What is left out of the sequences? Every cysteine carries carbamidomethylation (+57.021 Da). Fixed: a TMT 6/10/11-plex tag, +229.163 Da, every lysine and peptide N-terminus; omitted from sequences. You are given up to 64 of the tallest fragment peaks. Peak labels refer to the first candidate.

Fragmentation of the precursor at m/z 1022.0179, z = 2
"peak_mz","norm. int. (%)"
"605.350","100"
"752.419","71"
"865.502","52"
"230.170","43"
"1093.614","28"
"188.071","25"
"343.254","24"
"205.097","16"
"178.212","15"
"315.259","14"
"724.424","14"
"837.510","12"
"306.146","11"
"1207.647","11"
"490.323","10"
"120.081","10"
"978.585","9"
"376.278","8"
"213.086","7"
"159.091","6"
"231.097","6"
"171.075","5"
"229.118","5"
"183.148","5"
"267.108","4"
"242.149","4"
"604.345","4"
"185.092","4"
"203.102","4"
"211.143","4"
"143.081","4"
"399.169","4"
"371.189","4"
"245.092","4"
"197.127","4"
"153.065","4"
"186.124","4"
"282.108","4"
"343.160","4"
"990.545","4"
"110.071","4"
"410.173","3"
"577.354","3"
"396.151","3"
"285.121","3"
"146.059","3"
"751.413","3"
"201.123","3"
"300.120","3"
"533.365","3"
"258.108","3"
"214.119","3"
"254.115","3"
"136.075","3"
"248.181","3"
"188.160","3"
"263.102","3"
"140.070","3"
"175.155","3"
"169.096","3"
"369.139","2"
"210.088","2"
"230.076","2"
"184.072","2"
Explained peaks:
205.10 y1 +W
306.15 y2 +T
343.25 b1 +L
490.32 b2 +F
605.35 b3 +D
752.42 b4 +F
865.50 b5 +I
978.59 b6 +L
1093.61 b7 +D
1207.65 b8 +N
315.26 a1
577.35 a3
724.42 a4
837.51 a5
186.12 int NV-CO
201.12 int LD-CO
203.10 int TE-CO
213.09 int TE-H2O
214.12 int NV
229.12 int LD
230.08 int DN
231.10 int TE
263.10 int FD
343.16 int LDN
410.17 int FDF
120.08 imm(F)
159.09 imm(W)
230.17 intact tag
Top candidate: LFDFILDNVGGSTETW
Estimated probability: 0.99
Mods: only the fixed ones; Molecular formula: C92[13C]4H140N19[15N]O29; Precursor mass error: +0.6 ppm; Share of listed intensity explained: 75%; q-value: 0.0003; From protein: NAD(P)H oxidoreductase RTN4IP1, mitochondrial (Rtn4ip1, Q924D0); Taxon: Mus musculus; Measured neutral mass: 2042.021 Da; Order not fixed by the main ion series: V9-E14

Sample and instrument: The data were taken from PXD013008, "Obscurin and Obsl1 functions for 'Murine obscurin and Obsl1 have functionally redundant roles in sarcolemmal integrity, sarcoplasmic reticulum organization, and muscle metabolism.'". This one is from Mus musculus. Experimental condition: run type: fraction series; material: soleus muscle. The protease used was trypsin. Instrument and fragmentation method: LTQ Orbitrap Elite, HCD.